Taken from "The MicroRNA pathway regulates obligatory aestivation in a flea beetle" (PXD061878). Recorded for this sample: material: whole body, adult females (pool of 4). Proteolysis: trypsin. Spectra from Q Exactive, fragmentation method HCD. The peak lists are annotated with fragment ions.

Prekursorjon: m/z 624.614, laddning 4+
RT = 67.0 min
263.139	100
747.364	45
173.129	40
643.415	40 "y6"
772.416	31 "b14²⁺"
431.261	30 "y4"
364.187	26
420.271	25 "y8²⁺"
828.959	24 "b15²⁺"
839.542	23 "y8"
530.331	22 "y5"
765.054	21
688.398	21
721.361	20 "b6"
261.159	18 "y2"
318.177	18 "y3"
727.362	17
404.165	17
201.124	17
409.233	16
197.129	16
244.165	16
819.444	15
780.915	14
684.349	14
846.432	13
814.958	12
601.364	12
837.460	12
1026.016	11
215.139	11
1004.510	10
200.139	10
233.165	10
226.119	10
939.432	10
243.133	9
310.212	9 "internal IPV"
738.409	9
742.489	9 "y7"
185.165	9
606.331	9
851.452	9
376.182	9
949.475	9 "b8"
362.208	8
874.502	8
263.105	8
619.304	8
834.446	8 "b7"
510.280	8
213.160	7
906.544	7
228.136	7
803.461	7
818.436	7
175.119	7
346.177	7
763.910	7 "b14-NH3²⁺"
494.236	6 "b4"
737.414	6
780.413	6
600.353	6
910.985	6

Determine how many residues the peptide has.
Residues: 23.

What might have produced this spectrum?
NELHNLLDKPQLAGIPVLVLGNK (99%)

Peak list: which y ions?
y2, y3, y4, y5, y6, y7 and y8.

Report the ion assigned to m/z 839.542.
You are looking at y8 at m/z 839.542, which corresponds to the last 8 residues (PVLVLGNK), charge 1+.